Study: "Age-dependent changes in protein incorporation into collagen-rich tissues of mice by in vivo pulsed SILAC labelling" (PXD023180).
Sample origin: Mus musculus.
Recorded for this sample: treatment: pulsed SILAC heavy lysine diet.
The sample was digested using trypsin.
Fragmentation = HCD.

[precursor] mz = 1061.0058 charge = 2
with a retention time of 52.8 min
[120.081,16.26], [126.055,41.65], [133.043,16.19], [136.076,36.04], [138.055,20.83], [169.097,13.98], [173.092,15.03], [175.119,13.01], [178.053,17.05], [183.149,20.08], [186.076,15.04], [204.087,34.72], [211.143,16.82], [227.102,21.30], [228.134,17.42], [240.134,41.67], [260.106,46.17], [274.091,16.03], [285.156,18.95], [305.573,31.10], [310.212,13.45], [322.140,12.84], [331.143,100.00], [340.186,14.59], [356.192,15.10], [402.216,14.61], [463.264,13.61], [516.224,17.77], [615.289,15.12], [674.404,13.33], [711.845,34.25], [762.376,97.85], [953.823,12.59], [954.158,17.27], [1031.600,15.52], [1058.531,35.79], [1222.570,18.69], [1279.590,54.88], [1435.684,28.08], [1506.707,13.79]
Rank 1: VC(+57.02)AVNAAGVGPFSEPSDFYK(+6.02) - very likely
Mods: carbamidomethylation on C2 and a heavy SILAC label on K20
Molecular formula: C89[13C]6H139N23O30S
Calculated mass: 2119.9980 Da
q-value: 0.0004
Protein's organism: Mus musculus
Measured neutral mass: 2119.997 Da
Order not fixed by the main ion series: V1-C2, V4-A6, G8-V9, P11-E14, P15-D17, F18-K20
Ions assigned: 463.264 (y3+); 762.376 (y6+); 1222.570 (y10+); 1279.590 (y11+); 1435.684 (y13+); 1506.707 (y14+); 260.106 (b2+); 331.143 (b3+); 615.289 (b6+); 227.102 (internal EP); 228.134 (internal AGV); 285.156 (internal AVN); 356.192 (internal AVNA); 120.081 (Imm-F); 133.043 (Imm-C(cam)); 136.076 (Imm-Y)